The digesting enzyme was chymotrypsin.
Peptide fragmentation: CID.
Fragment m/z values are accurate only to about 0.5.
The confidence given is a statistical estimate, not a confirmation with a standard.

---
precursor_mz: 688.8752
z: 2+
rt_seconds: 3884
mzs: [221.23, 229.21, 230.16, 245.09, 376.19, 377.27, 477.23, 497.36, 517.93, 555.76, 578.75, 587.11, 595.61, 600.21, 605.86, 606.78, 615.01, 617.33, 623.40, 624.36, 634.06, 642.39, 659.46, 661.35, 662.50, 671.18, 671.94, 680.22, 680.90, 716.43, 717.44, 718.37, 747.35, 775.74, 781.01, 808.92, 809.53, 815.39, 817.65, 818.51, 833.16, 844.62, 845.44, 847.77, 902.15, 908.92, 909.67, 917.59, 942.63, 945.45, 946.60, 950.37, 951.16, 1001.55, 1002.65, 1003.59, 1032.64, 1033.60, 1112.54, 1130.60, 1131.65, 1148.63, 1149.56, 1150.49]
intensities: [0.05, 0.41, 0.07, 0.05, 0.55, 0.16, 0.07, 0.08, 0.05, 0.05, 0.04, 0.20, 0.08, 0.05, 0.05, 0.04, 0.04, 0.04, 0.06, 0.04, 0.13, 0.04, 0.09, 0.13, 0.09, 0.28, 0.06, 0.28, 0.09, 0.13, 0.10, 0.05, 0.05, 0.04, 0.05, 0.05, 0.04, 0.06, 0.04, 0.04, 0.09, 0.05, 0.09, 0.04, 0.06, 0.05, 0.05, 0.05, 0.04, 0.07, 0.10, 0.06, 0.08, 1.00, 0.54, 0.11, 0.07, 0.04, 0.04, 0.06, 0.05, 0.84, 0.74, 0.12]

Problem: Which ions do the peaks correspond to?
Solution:
229.21	y2 +PL
376.19	y3 +F
659.46	y6 +PSV
716.43	y7 +G
844.62	y8 +K
1032.64	y10 +ST
661.35	b7
718.37	b8 +G
815.39	b9 +P
1001.55	b11 +SV
1148.63	b12 +F
642.39	y6-NH3
1130.60	b12-H2O
680.22	precursor-H2O^2
377.27	y3 M+1
1002.65	b11 M+1
1033.60	y10 M+1
1149.56	b12 M+1

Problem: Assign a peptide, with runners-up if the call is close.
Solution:
* VSSASTKGPSVFPL (near certain, 99%)

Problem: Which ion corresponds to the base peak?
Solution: m/z 1001.55 corresponds to b11, i.e. the first 11 residues (VSSASTKGPSV), charge 1+.

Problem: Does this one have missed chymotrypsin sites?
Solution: No.